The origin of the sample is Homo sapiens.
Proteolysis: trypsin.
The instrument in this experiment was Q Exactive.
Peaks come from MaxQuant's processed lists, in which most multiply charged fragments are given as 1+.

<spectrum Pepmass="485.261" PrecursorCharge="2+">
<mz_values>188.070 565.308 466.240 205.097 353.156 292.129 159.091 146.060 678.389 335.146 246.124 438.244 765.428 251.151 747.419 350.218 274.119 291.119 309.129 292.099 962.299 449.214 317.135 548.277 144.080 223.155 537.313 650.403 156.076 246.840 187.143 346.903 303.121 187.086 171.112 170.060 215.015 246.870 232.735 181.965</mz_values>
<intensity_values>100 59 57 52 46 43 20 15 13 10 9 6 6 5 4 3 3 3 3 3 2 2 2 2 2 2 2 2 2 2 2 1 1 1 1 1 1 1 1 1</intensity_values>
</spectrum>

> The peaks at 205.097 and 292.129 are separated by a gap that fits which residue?
The gap amounts to 87.032; the matching residue is serine (S) at residue mass 87.032.

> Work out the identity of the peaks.
159.091 [imm(W)], 187.086 [y1-18], 205.097 [y1], 223.155 [HI-28 internal], 251.151 [HI internal], 274.119 [y2-18], 292.129 [y2], 335.146 [b3-18], 350.218 [HIV internal], 353.156 [b3], 438.244 [a4], 449.214 [b4-17], 466.240 [b4], 537.313 [a5], 548.277 [b5-17], 565.308 [b5], 678.389 [b6], 747.419 [b7-18], 765.428 [b7]

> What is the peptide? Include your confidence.
NTHIVISW
Conf.: 99%
Alternative assignments: none in contention

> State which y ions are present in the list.
y1 and y2.

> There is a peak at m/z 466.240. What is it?
The signal at m/z 466.240 corresponds to b4, namely the first 4 residues (NTHI), charge 1+.

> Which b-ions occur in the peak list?
b3, b4, b5, b6 and b7.

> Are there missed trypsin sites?
The peptide contains none.